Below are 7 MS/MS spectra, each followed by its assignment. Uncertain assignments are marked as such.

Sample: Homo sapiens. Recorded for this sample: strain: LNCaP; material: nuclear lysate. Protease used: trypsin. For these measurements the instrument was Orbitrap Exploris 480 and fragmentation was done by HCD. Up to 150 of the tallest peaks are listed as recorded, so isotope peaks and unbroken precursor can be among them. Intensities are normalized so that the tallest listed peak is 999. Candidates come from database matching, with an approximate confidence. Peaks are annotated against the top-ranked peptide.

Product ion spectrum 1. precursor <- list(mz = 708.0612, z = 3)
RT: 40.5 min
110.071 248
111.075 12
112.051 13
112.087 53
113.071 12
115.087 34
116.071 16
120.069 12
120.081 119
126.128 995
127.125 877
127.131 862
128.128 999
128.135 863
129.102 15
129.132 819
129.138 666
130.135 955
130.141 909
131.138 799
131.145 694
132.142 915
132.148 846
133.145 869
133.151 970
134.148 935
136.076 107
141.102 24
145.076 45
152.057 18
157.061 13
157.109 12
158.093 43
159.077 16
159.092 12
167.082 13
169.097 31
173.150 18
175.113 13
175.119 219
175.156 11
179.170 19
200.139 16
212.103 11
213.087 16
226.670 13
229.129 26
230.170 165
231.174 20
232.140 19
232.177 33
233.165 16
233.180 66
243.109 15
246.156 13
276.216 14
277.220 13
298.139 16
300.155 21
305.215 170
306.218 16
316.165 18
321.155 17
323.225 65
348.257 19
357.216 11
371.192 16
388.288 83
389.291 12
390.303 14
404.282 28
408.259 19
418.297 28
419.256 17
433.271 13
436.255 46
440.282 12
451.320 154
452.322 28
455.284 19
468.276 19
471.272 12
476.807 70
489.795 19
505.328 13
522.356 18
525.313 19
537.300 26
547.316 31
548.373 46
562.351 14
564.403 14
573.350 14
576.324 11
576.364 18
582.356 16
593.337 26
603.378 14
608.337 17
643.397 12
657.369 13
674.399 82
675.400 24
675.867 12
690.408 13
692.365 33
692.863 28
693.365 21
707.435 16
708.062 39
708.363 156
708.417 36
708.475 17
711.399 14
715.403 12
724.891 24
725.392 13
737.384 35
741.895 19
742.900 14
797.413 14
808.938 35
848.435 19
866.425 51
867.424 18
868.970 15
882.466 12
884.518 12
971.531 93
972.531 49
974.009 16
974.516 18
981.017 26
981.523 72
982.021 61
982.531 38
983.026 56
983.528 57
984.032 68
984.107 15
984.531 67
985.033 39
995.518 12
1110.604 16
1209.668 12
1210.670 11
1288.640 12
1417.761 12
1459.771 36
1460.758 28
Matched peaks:
- 112.09: immonium R-NH3
- 120.08: immonium F
- 126.13: tag reporter
- 127.13: tag reporter
- 127.13: tag reporter
- 128.13: tag reporter
- 128.14: tag reporter
- 129.13: tag reporter
- 129.14: tag reporter
- 130.14: tag reporter
- 130.14: tag reporter
- 131.14: tag reporter
- 131.15: tag reporter
- 132.14: tag reporter
- 132.15: tag reporter
- 133.15: tag reporter
- 133.15: tag reporter
- 134.15: tag reporter
- 136.08: immonium Y
- 157.11: y1-H2O
- 158.09: y1-NH3
- 175.12: y1
- 229.13: y2-NH3
- 246.16: y2
- 298.14: int(PAE)
- 305.22: intact tag
- 306.22: intact tag iso1
- 316.17: int(PAF)
- 419.26: b1
- 547.32: b2
- 576.32: b7(2+)
- 657.37: y6-NH3
- 674.40: y6
- 675.40: y6 iso1
- 708.06: p(3+)
- 715.40: b4-H2O
- 724.89: b10(2+)
- 725.39: b10(2+) iso1
- 808.94: b12(2+)
- 882.47: b13(2+)
- 971.53: y9
- 972.53: y9 iso1
- 1110.60: y10-NH3
- 1209.67: y11-NH3
- 1210.67: y11-NH3 iso1
- 1459.77: y13-NH3
Best match: [TMTpro]-NQVSYVRPAEPAFLAR, 0.99

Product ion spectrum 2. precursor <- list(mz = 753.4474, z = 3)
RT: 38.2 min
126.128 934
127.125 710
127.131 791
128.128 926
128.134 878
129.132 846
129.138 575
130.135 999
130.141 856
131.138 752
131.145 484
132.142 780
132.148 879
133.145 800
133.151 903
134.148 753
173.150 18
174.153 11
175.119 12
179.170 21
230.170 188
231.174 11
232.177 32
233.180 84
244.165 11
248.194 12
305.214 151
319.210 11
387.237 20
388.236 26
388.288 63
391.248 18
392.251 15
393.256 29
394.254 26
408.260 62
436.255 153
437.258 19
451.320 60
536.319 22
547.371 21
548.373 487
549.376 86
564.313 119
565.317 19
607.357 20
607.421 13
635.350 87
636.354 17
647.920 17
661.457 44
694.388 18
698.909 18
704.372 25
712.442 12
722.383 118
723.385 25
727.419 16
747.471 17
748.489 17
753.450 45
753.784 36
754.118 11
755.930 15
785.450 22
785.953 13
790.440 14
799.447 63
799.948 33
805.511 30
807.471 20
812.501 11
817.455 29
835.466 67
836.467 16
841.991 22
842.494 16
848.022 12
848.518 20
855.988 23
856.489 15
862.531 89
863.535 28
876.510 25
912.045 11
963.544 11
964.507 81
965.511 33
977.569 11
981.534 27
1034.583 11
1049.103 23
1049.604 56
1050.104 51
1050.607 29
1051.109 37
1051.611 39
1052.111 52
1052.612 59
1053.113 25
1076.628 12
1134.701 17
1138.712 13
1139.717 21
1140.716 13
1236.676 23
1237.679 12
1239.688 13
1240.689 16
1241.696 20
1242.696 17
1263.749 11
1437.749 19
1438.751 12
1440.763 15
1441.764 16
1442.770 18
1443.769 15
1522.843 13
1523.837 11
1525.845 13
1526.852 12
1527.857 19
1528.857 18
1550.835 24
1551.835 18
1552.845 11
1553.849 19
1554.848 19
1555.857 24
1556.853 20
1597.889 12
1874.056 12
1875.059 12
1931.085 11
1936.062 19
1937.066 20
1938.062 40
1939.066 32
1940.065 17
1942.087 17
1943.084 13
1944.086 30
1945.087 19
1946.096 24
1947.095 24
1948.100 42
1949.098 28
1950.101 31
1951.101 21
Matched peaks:
- 126.13: tag reporter
- 127.13: tag reporter
- 127.13: tag reporter
- 128.13: tag reporter
- 128.13: tag reporter
- 129.13: tag reporter
- 129.14: tag reporter
- 130.14: tag reporter
- 130.14: tag reporter
- 131.14: tag reporter
- 131.15: tag reporter
- 132.14: tag reporter
- 132.15: tag reporter
- 133.15: tag reporter
- 133.15: tag reporter
- 134.15: tag reporter
- 305.21: intact tag
- 394.25: y5-H2O(2+)
- 408.26: a1
- 436.26: b1
- 437.26: b1 iso1
- 451.32: y1
- 536.32: a2
- 548.37: y2
- 549.38: y2 iso1
- 564.31: b2
- 565.32: b2 iso1
- 607.36: a3
- 635.35: b3
- 636.35: b3 iso1
- 647.92: y7(2+)
- 661.46: y3
- 694.39: a4
- 698.91: b7(2+)
- 704.37: b4-H2O
- 712.44: y8(2+)
- 722.38: b4
- 723.39: b4 iso1
- 727.42: b8(2+)
- 748.49: y4
- 753.45: p(3+)
- 753.78: p(3+) iso1
- 754.12: p(3+) iso2
- 755.93: b9(2+)
- 790.44: b10-H2O(2+)
- 799.45: b10(2+)
- 799.95: b10(2+) iso1
- 805.51: y5
- 807.47: a5
- 812.50: y10(2+)
- 817.46: b5-H2O
- 835.47: b5
- 836.47: b5 iso1
- 848.02: y11(2+)
- 848.52: y11(2+) iso1
- 855.99: b11(2+)
- 856.49: b11(2+) iso1
- 862.53: y6
- 863.54: y6 iso1
- 912.05: y12(2+)
- 964.51: b6
- 965.51: b6 iso1
- 1597.89: b10
Best match: [TMTpro]-MQASIEK[TMTpro]GGSLPK[TMTpro], 0.99

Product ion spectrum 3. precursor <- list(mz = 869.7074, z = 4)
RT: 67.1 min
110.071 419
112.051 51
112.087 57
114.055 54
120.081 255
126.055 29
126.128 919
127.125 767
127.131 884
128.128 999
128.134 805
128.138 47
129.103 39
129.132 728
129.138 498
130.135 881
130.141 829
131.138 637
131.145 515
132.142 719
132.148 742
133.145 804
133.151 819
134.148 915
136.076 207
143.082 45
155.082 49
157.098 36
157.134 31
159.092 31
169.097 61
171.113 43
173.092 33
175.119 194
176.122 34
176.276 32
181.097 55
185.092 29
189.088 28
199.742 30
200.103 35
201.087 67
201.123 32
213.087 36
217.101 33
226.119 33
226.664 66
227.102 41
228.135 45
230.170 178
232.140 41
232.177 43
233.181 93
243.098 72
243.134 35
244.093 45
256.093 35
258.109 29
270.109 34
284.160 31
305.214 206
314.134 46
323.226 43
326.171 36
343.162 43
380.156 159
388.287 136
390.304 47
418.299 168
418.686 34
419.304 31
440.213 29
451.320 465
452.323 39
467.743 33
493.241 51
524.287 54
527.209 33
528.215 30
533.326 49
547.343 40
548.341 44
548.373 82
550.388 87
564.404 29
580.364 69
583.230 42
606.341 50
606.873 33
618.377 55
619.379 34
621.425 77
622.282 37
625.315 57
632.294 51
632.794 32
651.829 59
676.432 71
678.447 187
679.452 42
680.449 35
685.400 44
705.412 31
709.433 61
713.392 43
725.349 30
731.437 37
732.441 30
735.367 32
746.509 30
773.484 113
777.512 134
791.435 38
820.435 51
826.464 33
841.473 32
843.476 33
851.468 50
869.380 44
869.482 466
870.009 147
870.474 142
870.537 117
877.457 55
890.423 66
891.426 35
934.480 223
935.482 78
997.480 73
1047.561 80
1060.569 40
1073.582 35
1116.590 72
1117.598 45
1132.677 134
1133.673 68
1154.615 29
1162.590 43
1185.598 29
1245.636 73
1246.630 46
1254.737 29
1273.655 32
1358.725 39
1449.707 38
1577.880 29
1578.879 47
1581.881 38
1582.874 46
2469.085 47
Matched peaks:
- 110.07: immonium H
- 126.13: tag reporter
- 127.13: tag reporter
- 127.13: tag reporter
- 128.13: tag reporter
- 128.13: tag reporter
- 128.14: tag reporter
- 129.13: tag reporter
- 129.14: tag reporter
- 130.14: tag reporter
- 130.14: tag reporter
- 131.14: tag reporter
- 131.15: tag reporter
- 132.14: tag reporter
- 132.15: tag reporter
- 133.15: tag reporter
- 133.15: tag reporter
- 134.15: tag reporter
- 228.14: int(GGL)
- 305.21: intact tag
- 343.16: int(DGGL)
- 390.30: a1
- 418.30: b1
- 419.30: b1 iso1
- 451.32: y1
- 452.32: y1 iso1
- 547.34: b2
- 550.39: y2
- 606.87: y9(2+)
- 618.38: b3
- 619.38: b3 iso1
- 621.43: y3
- 678.45: y4
- 679.45: y4 iso1
- 705.41: b4
- 777.51: y5
- 820.44: b5
- 877.46: b6
- 934.48: b7
- 935.48: b7 iso1
- 1047.56: b8
- 1162.59: b9
- 1449.71: b12
Best match: [TMTpro]-LEASDGGLDSAELAAELGMEHQAVVGAVK[TMTpro], 0.99

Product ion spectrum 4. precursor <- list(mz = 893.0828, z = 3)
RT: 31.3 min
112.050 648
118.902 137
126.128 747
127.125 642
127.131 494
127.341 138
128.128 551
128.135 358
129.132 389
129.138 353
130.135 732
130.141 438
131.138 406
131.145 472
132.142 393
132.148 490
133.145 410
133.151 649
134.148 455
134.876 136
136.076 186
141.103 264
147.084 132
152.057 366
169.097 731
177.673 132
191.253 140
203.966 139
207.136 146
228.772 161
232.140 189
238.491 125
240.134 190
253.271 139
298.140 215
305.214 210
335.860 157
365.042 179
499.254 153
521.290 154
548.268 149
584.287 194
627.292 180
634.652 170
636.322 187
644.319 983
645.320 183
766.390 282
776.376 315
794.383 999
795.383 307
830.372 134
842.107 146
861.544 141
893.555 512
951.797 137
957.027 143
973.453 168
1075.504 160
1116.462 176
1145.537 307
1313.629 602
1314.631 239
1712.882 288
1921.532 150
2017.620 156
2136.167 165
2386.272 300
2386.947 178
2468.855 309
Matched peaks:
- 126.13: tag reporter
- 127.13: tag reporter
- 127.13: tag reporter
- 128.13: tag reporter
- 128.14: tag reporter
- 129.13: tag reporter
- 129.14: tag reporter
- 130.14: tag reporter
- 130.14: tag reporter
- 131.14: tag reporter
- 131.15: tag reporter
- 132.14: tag reporter
- 132.15: tag reporter
- 133.15: tag reporter
- 133.15: tag reporter
- 134.15: tag reporter
- 232.14: y2
- 240.13: int(PAA)
- 298.14: int(PAE)
- 305.21: intact tag
- 521.29: b2
- 627.29: y6-NH3
- 636.32: b3
- 644.32: y6
- 645.32: y6 iso1
- 766.39: a5
- 776.38: b5-H2O
- 794.38: b5
- 795.38: b5 iso1
- 973.45: y10
- 1145.54: y12
- 1313.63: y14
- 1314.63: y14 iso1
Best match: [TMTpro]-SEDGTPAEDGTPAATGGSQPPSMGR, 0.90

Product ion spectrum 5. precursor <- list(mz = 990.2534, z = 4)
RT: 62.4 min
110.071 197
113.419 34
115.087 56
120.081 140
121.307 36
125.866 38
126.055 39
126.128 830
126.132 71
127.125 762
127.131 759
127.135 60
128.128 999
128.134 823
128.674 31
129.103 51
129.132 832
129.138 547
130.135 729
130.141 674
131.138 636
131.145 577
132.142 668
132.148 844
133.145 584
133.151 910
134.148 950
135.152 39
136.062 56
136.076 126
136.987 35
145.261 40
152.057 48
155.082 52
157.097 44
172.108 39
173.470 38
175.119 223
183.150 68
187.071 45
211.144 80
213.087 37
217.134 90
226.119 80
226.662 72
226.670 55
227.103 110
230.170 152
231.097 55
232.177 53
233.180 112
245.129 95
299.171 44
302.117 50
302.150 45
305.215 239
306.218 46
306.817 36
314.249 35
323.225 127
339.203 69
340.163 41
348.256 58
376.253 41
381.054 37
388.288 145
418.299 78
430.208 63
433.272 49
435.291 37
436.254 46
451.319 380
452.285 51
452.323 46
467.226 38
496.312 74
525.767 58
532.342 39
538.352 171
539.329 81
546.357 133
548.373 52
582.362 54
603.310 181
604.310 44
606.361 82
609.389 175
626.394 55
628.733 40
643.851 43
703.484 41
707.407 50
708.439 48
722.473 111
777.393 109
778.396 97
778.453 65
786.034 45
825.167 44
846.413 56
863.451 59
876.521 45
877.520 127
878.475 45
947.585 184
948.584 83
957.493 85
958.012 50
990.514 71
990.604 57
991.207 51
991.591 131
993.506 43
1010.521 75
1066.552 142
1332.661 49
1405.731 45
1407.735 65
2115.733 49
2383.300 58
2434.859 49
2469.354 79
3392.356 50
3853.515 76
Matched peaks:
- 120.08: immonium F
- 126.13: tag reporter
- 126.13: tag reporter
- 127.13: tag reporter
- 127.13: tag reporter
- 127.14: tag reporter
- 128.13: tag reporter
- 128.13: tag reporter
- 129.13: tag reporter
- 129.14: tag reporter
- 130.14: tag reporter
- 130.14: tag reporter
- 131.14: tag reporter
- 131.15: tag reporter
- 132.14: tag reporter
- 132.15: tag reporter
- 133.15: tag reporter
- 133.15: tag reporter
- 134.15: tag reporter
- 135.15: tag reporter
- 302.12: int(PM[Oxidation]G)
- 302.15: int(PFG)
- 305.22: intact tag
- 306.22: intact tag iso1
- 339.20: int(PQL)
- 340.16: int(NPQ)
- 430.21: int(PFGQ)
- 436.25: b1
- 451.32: y1
- 452.32: y1 iso1
- 538.35: y2
- 606.36: b3
- 609.39: y3
- 707.41: b4
- 722.47: y4
- 878.48: b6
- 947.59: y6
- 948.58: y6 iso1
- 958.01: y17-H2O(2+)
- 1066.55: b8
Best match: [TMTpro]-MGITGNTSPFGQPFSQAGGQPM[Oxidation]GATGVNPQLASK[TMTpro], 0.90

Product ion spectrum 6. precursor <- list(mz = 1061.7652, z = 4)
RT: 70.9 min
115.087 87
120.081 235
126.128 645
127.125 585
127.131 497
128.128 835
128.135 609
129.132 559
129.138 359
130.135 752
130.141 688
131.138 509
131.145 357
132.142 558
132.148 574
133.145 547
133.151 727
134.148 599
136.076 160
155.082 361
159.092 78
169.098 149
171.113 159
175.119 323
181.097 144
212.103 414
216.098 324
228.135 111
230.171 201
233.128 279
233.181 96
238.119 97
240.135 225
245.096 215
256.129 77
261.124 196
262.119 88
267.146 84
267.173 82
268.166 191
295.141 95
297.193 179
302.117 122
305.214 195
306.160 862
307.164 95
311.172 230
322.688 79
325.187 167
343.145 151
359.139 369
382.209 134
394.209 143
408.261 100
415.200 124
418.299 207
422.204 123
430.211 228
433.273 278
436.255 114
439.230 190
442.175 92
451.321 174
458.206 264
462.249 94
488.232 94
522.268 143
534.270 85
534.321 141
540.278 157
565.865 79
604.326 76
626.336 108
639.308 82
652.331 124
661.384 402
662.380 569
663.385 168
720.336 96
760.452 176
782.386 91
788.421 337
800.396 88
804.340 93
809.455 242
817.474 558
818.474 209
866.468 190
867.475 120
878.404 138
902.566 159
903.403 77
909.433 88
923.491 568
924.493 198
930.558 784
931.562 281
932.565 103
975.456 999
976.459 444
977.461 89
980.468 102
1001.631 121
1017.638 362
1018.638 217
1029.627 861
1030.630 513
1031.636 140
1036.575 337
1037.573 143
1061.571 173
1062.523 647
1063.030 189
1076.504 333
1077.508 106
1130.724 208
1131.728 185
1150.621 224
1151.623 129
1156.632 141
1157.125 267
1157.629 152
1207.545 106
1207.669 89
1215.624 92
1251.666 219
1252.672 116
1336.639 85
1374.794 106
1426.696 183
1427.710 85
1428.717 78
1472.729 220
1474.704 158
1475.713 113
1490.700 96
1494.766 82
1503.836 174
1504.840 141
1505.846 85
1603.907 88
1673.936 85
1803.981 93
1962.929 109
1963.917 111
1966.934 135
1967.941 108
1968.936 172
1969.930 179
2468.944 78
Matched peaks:
- 120.08: immonium F
- 126.13: tag reporter
- 127.13: tag reporter
- 127.13: tag reporter
- 128.13: tag reporter
- 128.14: tag reporter
- 129.13: tag reporter
- 129.14: tag reporter
- 130.14: tag reporter
- 130.14: tag reporter
- 131.14: tag reporter
- 131.15: tag reporter
- 132.14: tag reporter
- 132.15: tag reporter
- 133.15: tag reporter
- 133.15: tag reporter
- 134.15: tag reporter
- 136.08: immonium Y
- 175.12: y1
- 212.10: int(PGG)
- 216.10: int(GTG)
- 228.14: int(GGL)
- 238.12: int(TPG-H2O)
- 256.13: int(TPG)
- 262.12: int(FGG)
- 268.17: int(PGL)
- 305.21: intact tag
- 306.16: y2
- 307.16: y2 iso1
- 325.19: int(PGGL)
- 359.14: int(PGGM[Oxidation])
- 415.20: int(PYPG)
- 433.27: b1
- 439.23: int(PGGLN)
- 488.23: y9(2+)
- 534.27: y4
- 534.32: b2
- 540.28: int(PGGLNT)
- 662.38: b3
- 663.39: b3 iso1
- 720.34: y6
- 809.46: b4
- 866.47: b5
- 867.48: b5 iso1
- 878.40: y8
- 923.49: b6
- 924.49: b6 iso1
- 975.46: y9
- 976.46: y9 iso1
- 977.46: y9 iso2
- 1036.58: b7
- 1037.57: b7 iso1
- 1076.50: y10
- 1077.51: y10 iso1
- 1150.62: b8
- 1151.62: b8 iso1
- 1207.55: y11
- 1251.67: b9
- 1252.67: b9 iso1
- 1474.70: y14
- 1475.71: y14 iso1
- 1494.77: b11-NH3
Best match: [TMTpro]-QTQFGGLNTPYPGGLNTPYPGGM[Oxidation]TPGLMTPGTGELDMR, 0.75; else [TMTpro]-QTQFGGLNTPYPGGLNTPYPGGMTPGLM[Oxidation]TPGTGELDMR, 0.15

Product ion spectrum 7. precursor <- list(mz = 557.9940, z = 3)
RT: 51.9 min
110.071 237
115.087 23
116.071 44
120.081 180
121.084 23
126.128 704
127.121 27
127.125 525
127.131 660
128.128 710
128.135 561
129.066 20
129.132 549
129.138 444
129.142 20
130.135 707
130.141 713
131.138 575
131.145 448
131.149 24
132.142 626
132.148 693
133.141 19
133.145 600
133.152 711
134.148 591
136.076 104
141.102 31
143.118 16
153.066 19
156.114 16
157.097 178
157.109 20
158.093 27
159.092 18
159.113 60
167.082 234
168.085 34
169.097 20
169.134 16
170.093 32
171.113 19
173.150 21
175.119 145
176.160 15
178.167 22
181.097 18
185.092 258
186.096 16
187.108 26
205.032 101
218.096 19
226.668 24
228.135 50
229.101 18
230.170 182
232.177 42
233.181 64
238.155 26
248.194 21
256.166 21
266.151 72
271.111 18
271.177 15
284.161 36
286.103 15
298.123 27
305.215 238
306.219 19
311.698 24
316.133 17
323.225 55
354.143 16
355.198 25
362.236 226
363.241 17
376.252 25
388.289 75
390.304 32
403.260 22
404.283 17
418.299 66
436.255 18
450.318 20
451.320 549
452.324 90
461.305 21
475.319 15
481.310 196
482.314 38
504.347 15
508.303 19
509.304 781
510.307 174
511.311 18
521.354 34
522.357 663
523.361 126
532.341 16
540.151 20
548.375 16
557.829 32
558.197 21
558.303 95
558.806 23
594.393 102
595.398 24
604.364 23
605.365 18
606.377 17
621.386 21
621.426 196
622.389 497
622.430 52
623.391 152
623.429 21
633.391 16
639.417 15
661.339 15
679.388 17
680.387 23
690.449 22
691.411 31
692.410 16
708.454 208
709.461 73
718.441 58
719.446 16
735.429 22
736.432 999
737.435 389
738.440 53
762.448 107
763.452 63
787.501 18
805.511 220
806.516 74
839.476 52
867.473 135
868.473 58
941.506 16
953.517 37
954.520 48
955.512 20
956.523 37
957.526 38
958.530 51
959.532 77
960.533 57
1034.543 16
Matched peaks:
- 120.08: immonium F
- 121.08: immonium F iso1
- 126.13: tag reporter
- 127.12: tag reporter
- 127.13: tag reporter
- 127.13: tag reporter
- 128.13: tag reporter
- 128.14: tag reporter
- 129.13: tag reporter
- 129.14: tag reporter
- 129.14: tag reporter
- 130.14: tag reporter
- 130.14: tag reporter
- 131.14: tag reporter
- 131.15: tag reporter
- 131.15: tag reporter
- 132.14: tag reporter
- 132.15: tag reporter
- 133.14: tag reporter
- 133.15: tag reporter
- 133.15: tag reporter
- 134.15: tag reporter
- 143.12: int(VA-CO)
- 157.10: int(PS-CO)
- 159.11: int(SV-CO)
- 167.08: int(PS-H2O)
- 168.09: int(PS-H2O) iso1
- 169.10: int(SV-H2O)
- 171.11: int(VA)
- 185.09: int(PS)
- 186.10: int(PS) iso1
- 187.11: int(SV)
- 228.14: int(IN)
- 229.10: int(MP)
- 266.15: int(PSV-H2O)
- 284.16: int(PSV)
- 298.12: int(MPS-H2O)
- 305.22: intact tag
- 306.22: intact tag iso1
- 316.13: int(MPS)
- 355.20: int(PSVA)
- 362.24: b1
- 363.24: b1 iso1
- 403.26: y5(2+)
- 451.32: y1
- 452.32: y1 iso1
- 481.31: a2
- 482.31: a2 iso1
- 504.35: y2-H2O
- 509.30: b2
- 510.31: b2 iso1
- 511.31: b2 iso2
- 522.36: y2
- 523.36: y2 iso1
- 594.39: a3
- 595.40: a3 iso1
- 621.43: y3
- 622.39: b3
- 622.43: y3 iso1
- 623.39: b3 iso1
- 623.43: y3 iso2
- 690.45: y4-H2O
- 708.45: y4
- 709.46: y4 iso1
- 736.43: b4
- 737.44: b4 iso1
- 738.44: b4 iso2
- 787.50: y5-H2O
- 805.51: y5
- 806.52: y5 iso1
- 839.48: a5
- 867.47: b5
- 868.47: b5 iso1
Best match: [TMTpro]-GFINMPSVAK[TMTpro], 0.99